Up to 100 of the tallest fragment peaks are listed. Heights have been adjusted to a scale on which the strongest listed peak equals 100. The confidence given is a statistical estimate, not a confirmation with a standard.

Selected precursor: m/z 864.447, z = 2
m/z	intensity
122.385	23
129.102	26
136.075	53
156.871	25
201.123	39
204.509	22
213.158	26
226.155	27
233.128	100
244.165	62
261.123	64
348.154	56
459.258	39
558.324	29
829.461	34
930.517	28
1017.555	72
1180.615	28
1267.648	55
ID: LSPYSYSTTAVVTNPK
Certainty: 99%
Could also be: none in contention
Chemical formula: C78H122N18O26
Calculated mass: 1726.8778 Da
Intensity explained: 84%
Cleavages seen: 8 of 15
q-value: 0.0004
Protein match: Transthyretin (TTR, P02766)
Species: Homo sapiens
Observed mass: 1726.879 Da
Stretches of unproven order: L1-S2, P3-Y4, T8-V11, T13-N14, P15-K16
Interpreted peaks: 129.102 is y1-H2O; 136.075 is imm. Y; 201.123 is b2; 226.155 is y2-H2O; 233.128 is internal PY-CO; 244.165 is y2; 261.123 is internal PY; 348.154 is internal SPY; 459.258 is y4; 558.324 is y5; 930.517 is y9; 1017.555 is y10; 1180.615 is y11; 1267.648 is y12

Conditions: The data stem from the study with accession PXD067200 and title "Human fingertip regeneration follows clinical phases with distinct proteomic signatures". The material is from Homo sapiens. The sample: material: wound fluid; clinical group: fingertip amputation wound; treatment: silicone finger cap. Digestion enzyme: trypsin. Mass spectrometer: Q Exactive HF.